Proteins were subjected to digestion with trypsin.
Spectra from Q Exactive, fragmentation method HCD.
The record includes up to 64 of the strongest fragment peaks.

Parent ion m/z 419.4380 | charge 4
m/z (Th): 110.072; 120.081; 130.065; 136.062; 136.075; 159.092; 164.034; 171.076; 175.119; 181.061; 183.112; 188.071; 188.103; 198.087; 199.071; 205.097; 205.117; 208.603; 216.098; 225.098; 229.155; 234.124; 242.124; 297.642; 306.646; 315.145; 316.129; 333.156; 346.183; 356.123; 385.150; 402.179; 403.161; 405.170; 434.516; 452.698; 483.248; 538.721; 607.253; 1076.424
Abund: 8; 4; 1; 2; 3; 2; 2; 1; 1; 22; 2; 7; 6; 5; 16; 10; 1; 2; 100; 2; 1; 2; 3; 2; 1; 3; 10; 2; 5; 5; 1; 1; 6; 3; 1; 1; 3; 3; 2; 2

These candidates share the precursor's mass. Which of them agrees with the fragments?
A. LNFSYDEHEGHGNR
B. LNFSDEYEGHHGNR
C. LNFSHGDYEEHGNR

C (LNFSHGDYEEHGNR). Count the b and y ions that match: 6 for A, 6 for B and 9 for C.

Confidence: 99%
Assignments:
  110.072 imm(H)
  120.081 imm(F)
  136.075 imm(Y)
  175.119 y1
  242.124 y4²⁺
  297.642 y5-H2O²⁺
  306.646 y5²⁺
  346.183 y3
  405.170 y10³⁺
  452.698 y7²⁺
  483.248 y4
  538.721 y9²⁺
  607.253 y10²⁺